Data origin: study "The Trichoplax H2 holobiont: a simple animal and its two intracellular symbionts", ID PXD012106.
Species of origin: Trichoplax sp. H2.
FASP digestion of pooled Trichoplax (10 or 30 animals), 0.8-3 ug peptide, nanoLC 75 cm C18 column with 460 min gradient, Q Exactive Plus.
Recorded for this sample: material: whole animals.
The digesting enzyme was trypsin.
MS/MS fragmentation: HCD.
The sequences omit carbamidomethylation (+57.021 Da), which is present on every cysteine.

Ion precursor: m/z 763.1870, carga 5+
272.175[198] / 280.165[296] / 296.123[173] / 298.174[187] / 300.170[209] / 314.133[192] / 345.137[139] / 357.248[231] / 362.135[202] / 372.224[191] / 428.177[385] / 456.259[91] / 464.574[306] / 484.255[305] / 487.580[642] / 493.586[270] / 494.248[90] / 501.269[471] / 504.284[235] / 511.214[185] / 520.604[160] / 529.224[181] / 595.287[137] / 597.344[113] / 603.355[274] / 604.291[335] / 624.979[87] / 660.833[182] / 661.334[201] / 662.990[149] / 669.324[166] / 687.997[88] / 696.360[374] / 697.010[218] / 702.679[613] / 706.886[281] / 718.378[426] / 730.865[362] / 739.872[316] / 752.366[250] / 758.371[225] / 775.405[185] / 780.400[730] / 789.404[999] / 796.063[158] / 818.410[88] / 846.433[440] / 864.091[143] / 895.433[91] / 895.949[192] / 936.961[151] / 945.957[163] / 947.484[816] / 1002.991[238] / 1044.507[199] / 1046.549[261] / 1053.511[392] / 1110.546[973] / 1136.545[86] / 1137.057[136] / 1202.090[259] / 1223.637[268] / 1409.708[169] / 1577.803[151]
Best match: SGKVEPHSFTHLASVPDTNTPSLWIYTQDVM(ox)IPK
Chance of being right: 99%
Formula: C172H263N43O53S
Cleavages seen: 20 of 33
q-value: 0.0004
Protein: Copper acquisition factor BIM1-like domain-containing protein (TRIADDRAFT_64148, B3S475)
Residues: 97-130
Explained peaks: internal LW-CO at 272.175; internal PSL-H2O at 280.165; internal PDT-H2O at 296.123; internal PSL at 298.174; internal LW at 300.170; internal PDT at 314.133; internal TQD at 345.137; y3 at 357.248; internal DVM(ox) at 362.135; b4 at 372.224; internal PDTN at 428.177; b13^3 at 464.574; internal PSLW at 484.255; b14^3 at 493.586; b5 at 501.269; y4 at 504.284; internal PDTNT at 529.224; b11-H2O^2 at 595.287; y5 at 603.355; b11^2 at 604.291; b12^2 at 660.833; b12^2+i at 661.334; b13^2 at 696.360; b20^3 at 702.679; y6 at 718.378; b14-H2O^2 at 730.865; b14^2 at 739.872; b15-H2O^2 at 780.400; b15^2 at 789.404; y7 at 846.433; b17^2 at 895.433; y15-NH3^2 at 895.949; b18-H2O^2 at 936.961; b18^2 at 945.957; y8 at 947.484; b19^2 at 1002.991; b20-H2O^2 at 1044.507; y9-CH4SO at 1046.549; b20^2 at 1053.511; y9 at 1110.546; b22-H2O^2 at 1136.545; b22-NH3^2 at 1137.057; b23^2 at 1202.090; y10 at 1223.637; y11 at 1409.708; b15 at 1577.803